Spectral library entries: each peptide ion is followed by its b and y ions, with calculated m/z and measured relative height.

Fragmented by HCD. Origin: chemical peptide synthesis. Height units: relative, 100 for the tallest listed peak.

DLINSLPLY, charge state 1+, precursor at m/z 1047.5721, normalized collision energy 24
229.1183	3	b2
295.1652	1	y2
342.2024	8	b3
392.2180	100	y3
456.2453	13	b4
505.3021	14	y4
543.2773	51	b5
592.3341	4	y5
656.3614	98	b6
706.3770	5	y6
753.4141	6	b7
819.4611	3	y7
866.4982	9	b8

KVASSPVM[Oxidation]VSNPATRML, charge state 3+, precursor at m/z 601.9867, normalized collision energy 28
132.1019	27	y1
228.1707	8	b2
299.2078	4	b3
335.2001	6	b7²⁺
344.6942	41	y6²⁺
408.7178	46	b8²⁺
458.2520	8	b9²⁺
473.2718	18	b5
501.7681	11	b10²⁺
520.2912	11	y4
558.7896	8	b11²⁺
591.3283	12	y5
669.3930	31	b7
688.3810	100	y6
771.4089	8	b15²⁺
802.4240	37	y7
816.4284	31	b8
836.9291	6	b16²⁺
838.4290	73	y16²⁺
889.4560	24	y8
915.4968	16	b9
988.5244	14	y9
1116.5718	10	b11

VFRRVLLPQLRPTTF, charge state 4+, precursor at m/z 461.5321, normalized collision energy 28
166.0863	60	y1
267.1339	5	y2
280.1768	1	b4²⁺
386.2531	3	b6²⁺
442.7951	17	b7²⁺
460.2980	17	b11³⁺
465.2344	1	y4
491.3214	1	b8²⁺
492.6489	1	b12³⁺
526.3315	30	b13³⁺
555.3508	7	b9²⁺
560.0140	100	b14³⁺
611.8928	1	b10²⁺
621.3355	3	y5
689.9434	1	b11²⁺
734.4196	3	y6

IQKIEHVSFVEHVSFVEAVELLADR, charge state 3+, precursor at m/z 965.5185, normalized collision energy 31
175.1190	34	y1
242.1499	38	b2
290.1459	4	y2
361.1830	10	y3
370.2449	7	b3
474.2671	9	y4
483.3289	19	b4
587.3511	15	y5
612.3715	8	b5
655.8588	11	b11²⁺
716.3937	20	y6
724.3882	61	b12²⁺
724.3932	61	y13²⁺
749.4304	8	b6
773.9225	43	b13²⁺
792.9227	13	y14²⁺
815.4622	25	y7
817.4385	15	b14²⁺
848.4988	17	b7
886.4993	27	y8
890.9727	8	b15²⁺
940.5069	19	b16²⁺
1005.0282	10	b17²⁺
1015.5419	50	y9
1024.0283	10	y18²⁺
1040.5468	11	b18²⁺
1073.5626	8	y19²⁺
1082.5994	5	b9
1114.6102	35	y10
1154.6023	5	b20²⁺
1181.6677	7	b10
1206.6133	28	y21²⁺
1261.6787	28	y11
1263.1554	17	y22²⁺
1267.6863	5	b22²⁺
1310.7103	26	b11
1327.2029	13	y23²⁺
1348.7107	100	y12
1447.7692	23	b12
1447.7792	23	y13

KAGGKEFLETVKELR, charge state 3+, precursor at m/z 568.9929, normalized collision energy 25
175.1190	16	y1
200.1394	10	b2
288.2030	48	y2
373.2320	28	y6²⁺
416.2398	10	b8²⁺
417.2456	10	y3
545.3406	26	y4
580.8192	11	b11²⁺
644.4090	16	y5
709.3879	45	b13²⁺
745.4567	19	y6
753.4197	57	y13²⁺
788.9383	100	y14²⁺
874.4993	12	y7